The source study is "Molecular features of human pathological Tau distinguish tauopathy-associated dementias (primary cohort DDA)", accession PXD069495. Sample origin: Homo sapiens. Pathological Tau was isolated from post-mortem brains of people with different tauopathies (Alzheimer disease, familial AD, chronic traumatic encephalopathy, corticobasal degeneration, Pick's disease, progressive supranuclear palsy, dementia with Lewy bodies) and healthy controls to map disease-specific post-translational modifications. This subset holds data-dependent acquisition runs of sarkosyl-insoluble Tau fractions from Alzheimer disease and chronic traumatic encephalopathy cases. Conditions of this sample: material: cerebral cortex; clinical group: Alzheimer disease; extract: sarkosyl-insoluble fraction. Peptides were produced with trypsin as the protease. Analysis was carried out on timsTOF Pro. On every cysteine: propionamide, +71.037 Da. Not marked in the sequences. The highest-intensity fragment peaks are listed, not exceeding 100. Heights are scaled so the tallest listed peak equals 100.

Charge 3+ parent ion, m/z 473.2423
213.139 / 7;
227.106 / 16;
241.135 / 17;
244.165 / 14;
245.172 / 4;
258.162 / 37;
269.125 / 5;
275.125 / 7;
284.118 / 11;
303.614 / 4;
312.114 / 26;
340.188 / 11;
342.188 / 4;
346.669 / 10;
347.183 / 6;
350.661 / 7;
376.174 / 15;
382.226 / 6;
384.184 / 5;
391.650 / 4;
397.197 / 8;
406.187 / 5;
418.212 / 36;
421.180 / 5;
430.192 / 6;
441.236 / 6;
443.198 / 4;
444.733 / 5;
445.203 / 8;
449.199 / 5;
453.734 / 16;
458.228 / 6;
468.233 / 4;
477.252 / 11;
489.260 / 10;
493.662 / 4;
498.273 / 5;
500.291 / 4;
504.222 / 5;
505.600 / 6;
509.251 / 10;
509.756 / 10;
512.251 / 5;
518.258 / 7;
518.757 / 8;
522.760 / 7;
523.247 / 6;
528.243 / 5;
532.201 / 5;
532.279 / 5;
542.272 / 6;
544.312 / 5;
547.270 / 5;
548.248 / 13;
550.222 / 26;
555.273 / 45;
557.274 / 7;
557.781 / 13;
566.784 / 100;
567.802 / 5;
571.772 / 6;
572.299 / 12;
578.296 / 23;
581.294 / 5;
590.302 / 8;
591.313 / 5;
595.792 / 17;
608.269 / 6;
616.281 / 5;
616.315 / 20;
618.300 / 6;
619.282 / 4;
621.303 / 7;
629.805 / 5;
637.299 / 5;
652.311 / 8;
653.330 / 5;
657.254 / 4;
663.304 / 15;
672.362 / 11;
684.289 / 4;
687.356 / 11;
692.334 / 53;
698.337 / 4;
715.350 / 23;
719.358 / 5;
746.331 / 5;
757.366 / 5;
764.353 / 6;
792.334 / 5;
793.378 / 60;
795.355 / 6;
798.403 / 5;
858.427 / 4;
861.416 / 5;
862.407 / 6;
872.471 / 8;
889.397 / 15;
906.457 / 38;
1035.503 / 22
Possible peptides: {"WVPEITHHCPK": 0.99}
PTMs: only the fixed ones; Molecular formula: C65H96N18O16S; Mass error: +5.5 ppm; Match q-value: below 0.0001; Protein match: Cell division control protein 42 homolog (CDC42, P60953); Protein positions: 97-107; Species: Homo sapiens
Annotation: 244.165 y2, 258.162 a2, 275.125 int HH, 284.118 int HC-CO, 312.114 int HC, 340.188 int PEI, 346.669 y5++, 376.174 int THH, 397.197 y6++, 418.212 y3, 441.236 int PEIT, 444.733 y7-H2O++, 453.734 y7++, 489.260 int ITHH, 509.251 y8-H2O++, 509.756 y8-H2O++ isotope, 512.251 b4, 518.258 y8++, 518.757 y8++ isotope, 550.222 int THHC, 555.273 y4, 557.781 y9-H2O++, 566.784 y9++, 578.296 int PEITH, 616.315 y10++, 692.334 y5, 715.350 int PEITHH, 793.378 y6, 906.457 y7, 1035.503 y8